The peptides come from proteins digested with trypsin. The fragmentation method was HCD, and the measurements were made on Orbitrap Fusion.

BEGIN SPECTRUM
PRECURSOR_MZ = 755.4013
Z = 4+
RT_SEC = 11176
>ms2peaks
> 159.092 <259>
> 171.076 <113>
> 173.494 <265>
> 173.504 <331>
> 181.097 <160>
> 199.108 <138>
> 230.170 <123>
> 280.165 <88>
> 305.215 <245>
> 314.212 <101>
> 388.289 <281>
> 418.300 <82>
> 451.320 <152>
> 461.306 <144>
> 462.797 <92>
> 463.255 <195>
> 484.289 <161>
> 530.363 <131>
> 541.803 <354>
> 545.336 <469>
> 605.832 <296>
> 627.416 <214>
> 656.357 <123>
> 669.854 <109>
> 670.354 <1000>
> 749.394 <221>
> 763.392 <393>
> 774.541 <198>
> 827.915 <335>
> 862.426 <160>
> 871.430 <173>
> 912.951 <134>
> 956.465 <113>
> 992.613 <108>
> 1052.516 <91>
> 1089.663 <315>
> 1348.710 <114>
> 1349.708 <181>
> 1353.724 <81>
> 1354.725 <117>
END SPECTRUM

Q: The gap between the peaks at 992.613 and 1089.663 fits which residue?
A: The interval measures 97.050 and matches proline (P), residue mass 97.053.

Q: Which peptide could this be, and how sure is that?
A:
  (+304.21)-DK(+304.21)DDQEWESTSPPK(+304.21)PTVF (99%)

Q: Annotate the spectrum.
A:
159.09 → W immonium
181.10 → int PT-H2O
199.11 → int PT
305.22 → whole tag
463.26 → y4
484.29 → b3++
530.36 → int PK(+304.21)
541.80 → b4++
545.34 → y7++
605.83 → b5++
627.42 → int PPK(+304.21)
670.35 → b6++
763.39 → b7++
827.92 → b8++
862.43 → b9-H2O++
871.43 → b9++
912.95 → b10-H2O++
956.47 → b11-H2O++
992.61 → y6
1089.66 → y7